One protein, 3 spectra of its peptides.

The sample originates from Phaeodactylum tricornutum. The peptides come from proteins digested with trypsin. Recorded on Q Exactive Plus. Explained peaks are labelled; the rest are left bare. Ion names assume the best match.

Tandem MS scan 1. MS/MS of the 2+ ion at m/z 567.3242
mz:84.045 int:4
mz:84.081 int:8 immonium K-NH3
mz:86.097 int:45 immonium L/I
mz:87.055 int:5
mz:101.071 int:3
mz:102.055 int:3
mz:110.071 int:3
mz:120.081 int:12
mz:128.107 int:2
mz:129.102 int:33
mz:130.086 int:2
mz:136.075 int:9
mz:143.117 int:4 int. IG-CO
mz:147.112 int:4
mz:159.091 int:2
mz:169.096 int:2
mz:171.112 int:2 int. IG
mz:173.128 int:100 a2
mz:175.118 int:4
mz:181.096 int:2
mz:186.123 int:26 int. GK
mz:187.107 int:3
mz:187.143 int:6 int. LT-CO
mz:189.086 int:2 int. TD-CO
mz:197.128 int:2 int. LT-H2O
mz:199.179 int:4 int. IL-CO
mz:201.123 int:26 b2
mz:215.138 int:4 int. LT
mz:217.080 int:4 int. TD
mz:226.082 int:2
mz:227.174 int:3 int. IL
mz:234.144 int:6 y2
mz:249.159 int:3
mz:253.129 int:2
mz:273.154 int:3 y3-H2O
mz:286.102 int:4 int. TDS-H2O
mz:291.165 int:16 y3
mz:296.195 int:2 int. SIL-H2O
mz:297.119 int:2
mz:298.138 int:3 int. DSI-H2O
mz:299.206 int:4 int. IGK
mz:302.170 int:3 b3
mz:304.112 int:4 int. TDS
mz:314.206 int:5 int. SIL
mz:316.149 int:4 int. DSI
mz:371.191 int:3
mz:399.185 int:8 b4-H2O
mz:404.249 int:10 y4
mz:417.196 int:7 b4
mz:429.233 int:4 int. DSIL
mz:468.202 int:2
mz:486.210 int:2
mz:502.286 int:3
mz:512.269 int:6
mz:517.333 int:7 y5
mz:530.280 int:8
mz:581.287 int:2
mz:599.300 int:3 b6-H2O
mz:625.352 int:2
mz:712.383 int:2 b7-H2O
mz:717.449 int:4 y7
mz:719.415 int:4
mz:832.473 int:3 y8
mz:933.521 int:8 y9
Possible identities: {"SLTDSILIGKS": "98%"}

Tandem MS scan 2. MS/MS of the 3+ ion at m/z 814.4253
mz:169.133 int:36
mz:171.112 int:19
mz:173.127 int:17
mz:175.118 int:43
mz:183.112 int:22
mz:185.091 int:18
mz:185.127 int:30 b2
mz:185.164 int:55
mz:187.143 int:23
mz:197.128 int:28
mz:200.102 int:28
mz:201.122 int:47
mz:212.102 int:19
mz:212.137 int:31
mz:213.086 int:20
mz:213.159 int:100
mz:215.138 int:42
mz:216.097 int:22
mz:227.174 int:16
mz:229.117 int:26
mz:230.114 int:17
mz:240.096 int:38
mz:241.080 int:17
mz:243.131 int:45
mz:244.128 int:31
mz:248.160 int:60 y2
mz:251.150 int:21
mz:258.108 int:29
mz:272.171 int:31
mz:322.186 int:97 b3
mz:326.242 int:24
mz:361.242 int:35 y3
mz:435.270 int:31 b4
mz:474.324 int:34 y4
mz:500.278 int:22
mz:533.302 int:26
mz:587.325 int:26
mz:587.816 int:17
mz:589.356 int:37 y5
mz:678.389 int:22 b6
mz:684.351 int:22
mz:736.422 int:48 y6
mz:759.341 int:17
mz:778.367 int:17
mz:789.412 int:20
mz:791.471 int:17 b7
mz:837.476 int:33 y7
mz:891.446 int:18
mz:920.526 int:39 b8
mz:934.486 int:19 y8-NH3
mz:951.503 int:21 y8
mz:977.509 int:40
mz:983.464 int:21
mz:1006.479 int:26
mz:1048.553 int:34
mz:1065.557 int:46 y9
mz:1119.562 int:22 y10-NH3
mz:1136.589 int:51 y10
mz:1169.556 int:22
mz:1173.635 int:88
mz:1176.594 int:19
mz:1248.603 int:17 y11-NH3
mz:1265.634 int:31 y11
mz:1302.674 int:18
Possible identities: {"IAHLKDLEQQEANNTFDLLTK": "99%"}

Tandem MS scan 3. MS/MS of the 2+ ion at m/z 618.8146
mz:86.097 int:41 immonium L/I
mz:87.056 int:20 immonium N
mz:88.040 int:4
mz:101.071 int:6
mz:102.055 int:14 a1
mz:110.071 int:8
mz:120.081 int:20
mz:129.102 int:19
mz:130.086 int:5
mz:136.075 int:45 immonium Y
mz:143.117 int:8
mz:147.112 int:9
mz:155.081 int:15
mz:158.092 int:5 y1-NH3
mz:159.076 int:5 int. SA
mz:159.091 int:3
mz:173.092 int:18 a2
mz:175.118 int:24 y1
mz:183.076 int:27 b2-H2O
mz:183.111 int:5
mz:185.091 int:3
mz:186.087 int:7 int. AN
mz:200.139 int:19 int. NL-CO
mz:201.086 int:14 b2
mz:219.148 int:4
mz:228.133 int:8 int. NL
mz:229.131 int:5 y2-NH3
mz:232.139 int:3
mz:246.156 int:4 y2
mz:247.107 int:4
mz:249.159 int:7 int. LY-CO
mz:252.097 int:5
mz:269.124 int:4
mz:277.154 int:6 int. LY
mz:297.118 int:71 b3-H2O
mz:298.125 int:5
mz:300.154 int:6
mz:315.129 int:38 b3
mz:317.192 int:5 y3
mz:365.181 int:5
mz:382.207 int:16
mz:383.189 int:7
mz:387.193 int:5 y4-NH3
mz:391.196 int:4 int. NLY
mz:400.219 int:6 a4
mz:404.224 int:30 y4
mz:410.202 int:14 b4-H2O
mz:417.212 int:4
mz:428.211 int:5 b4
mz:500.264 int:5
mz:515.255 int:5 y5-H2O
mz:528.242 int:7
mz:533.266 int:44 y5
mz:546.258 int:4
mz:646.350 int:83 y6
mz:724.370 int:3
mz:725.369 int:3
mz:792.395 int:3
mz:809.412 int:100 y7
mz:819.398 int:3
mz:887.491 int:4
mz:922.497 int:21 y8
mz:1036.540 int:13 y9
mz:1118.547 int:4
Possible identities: {"EANLYLESAAR": "99%"}

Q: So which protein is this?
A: Small ribosomal subunit protein uS2c (rps2, A0T0E0).

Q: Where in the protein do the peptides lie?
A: EANLYLESAAR (52-62), IAHLKDLEQQEANNTFDLLTK (111-131), SLTDSILIGKS (216-226).

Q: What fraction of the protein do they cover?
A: 43/226 residues (19%).